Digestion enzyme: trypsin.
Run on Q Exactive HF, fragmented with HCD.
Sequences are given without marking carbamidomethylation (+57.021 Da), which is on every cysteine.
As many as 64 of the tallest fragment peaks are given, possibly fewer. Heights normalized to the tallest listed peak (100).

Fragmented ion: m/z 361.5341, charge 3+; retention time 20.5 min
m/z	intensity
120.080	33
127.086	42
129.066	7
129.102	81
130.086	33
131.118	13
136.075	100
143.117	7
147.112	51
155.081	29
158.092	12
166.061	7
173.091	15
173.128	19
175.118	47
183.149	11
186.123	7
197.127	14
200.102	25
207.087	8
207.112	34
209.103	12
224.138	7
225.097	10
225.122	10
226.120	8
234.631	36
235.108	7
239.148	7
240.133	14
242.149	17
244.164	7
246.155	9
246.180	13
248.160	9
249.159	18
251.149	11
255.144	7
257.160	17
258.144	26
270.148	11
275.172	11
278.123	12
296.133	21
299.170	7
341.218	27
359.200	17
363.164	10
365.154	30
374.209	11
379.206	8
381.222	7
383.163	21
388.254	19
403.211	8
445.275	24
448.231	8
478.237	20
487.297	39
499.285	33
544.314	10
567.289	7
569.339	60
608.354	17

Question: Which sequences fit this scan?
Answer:
  SAHSIAQLQK (99%)

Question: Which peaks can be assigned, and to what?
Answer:
129.102: y1-H2O
147.112: y1
130.086: y1-NH3
499.285: y4-NH3
365.154: b4-H2O
258.144: y2-NH3
383.163: b4
296.133: b3
478.237: b5-H2O
388.254: y3
257.160: y2-H2O
278.123: b3-H2O
275.172: y2
567.289: b6